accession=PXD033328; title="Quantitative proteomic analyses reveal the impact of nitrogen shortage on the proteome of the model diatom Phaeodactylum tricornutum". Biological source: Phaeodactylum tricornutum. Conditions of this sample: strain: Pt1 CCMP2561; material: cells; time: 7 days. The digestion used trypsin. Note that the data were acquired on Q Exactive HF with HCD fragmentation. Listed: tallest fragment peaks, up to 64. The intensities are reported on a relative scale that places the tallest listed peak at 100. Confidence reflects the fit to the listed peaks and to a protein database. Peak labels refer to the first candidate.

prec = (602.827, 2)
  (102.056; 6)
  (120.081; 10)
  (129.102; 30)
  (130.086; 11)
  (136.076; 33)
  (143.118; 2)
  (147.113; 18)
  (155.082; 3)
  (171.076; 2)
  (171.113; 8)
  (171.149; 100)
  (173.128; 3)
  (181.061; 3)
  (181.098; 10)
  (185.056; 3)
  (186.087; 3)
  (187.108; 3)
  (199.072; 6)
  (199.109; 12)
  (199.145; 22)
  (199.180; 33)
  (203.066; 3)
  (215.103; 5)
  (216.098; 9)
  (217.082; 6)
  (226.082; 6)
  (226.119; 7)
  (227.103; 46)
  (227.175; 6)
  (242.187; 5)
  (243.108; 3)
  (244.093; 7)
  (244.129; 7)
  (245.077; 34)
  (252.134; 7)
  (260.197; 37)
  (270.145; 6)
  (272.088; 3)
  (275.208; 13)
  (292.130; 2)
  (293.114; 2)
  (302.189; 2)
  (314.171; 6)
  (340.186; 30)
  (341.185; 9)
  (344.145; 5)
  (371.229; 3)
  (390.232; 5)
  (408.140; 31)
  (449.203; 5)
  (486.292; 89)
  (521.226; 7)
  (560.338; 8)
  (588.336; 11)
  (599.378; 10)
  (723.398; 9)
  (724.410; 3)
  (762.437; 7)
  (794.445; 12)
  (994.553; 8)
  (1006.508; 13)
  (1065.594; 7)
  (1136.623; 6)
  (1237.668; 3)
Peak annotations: 171.149 -> a2; 486.292 -> y4; 227.103 -> int PE; 260.197 -> y2; 245.077 -> int DE; 136.076 -> Imm-Y; 408.140 -> int DEY; 340.186 -> int LPE; 129.102 -> y1-H2O; 199.145 -> b2; 147.113 -> y1; 1006.508 -> y8; 199.109 -> int PE-CO; 130.086 -> y1-NH3; 599.378 -> y5; 762.437 -> y6; 521.226 -> int DEYL; 314.171 -> b3; 217.082 -> int DE-CO; 102.056 -> Imm-E; 242.187 -> y2-H2O; 215.103 -> int VD; 344.145 -> int VDE; 187.108 -> int VD-CO; 371.229 -> y3-H2O; 293.114 -> int EY
Ranked matches:
1) VVDEYLPEIK - 0.99
Monoisotopic mass: 1203.6387 Da | Intensity explained: 69% | Cleavages seen: 7 of 9 | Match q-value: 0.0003
Likely interfering peptide: IINEPTAASLAYGLDKK [z=3] - 227.175 -> b2; 275.208 -> y2; 390.232 -> y3; 560.338 -> y5; 794.445 -> y7; 994.553 -> y9; 1065.594 -> y10